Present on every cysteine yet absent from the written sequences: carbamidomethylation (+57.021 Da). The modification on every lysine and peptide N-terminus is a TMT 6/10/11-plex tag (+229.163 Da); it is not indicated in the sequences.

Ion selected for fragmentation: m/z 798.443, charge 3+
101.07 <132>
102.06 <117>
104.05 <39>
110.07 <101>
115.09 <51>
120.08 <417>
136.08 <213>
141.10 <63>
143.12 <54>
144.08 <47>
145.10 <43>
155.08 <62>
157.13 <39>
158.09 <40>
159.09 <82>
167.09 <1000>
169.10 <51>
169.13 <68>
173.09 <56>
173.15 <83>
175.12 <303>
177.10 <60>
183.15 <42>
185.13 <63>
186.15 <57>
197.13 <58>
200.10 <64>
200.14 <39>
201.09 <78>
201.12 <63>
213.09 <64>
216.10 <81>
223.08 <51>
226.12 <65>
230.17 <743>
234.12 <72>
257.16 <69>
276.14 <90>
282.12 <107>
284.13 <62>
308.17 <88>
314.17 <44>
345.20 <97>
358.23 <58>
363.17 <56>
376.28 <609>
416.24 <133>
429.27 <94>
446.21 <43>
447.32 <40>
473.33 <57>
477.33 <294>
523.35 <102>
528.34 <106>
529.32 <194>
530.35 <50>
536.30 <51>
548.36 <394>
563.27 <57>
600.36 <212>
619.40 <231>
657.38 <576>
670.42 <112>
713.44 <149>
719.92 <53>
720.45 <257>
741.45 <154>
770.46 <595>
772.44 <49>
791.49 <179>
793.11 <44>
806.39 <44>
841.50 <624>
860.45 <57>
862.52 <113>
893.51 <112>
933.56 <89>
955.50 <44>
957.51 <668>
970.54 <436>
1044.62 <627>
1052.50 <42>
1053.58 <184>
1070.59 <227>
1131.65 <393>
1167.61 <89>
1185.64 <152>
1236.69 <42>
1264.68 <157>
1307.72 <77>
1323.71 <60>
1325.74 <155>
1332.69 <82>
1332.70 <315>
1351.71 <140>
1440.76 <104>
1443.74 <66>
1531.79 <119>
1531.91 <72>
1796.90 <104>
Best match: QAVEIAETNFQAAATAATK, 99%
Modified residues: only the fixed ones
Monoisotopic mass: 2392.3004 Da
Matched intensity: 45%
Bonds covered: 17 of 18
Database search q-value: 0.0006
Organism: Cupriavidus necator
Residues the ladder does not order: T8-N9
Peak labels: y1 +K (376.28), y2 +T (477.33), y3 +A (548.36), y4 +A (619.40), y5 +T (720.45), y6 +A (791.49), y7 +A (862.52), y8 +A (933.56), b1 +Q (358.23), b2 +A (429.27), b3 +V (528.34), b4 +E (657.38), b5 +I (770.46), b6 +A (841.50), b7 +E (970.54), b9 +TN (1185.64), b10 +F (1332.70), b12 +QA (1531.79), y3-H2O (530.35), b8-H2O (1053.58), b11-NH3 (1443.74), internal-EIA (314.17), internal-TNF (363.17), imm Q (101.07), imm E (102.06), imm F (120.08), cleaved tag (230.17)

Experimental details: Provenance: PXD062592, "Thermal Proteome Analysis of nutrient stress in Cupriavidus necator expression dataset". The sample was prepared from Cupriavidus necator H16. Recorded for this sample: strain: H16; material: cells. Proteins were subjected to digestion with trypsin. For these measurements the instrument was Q Exactive. These are deconvoluted peaks, so an ion of higher charge, the precursor included, can appear at its 1+ m/z.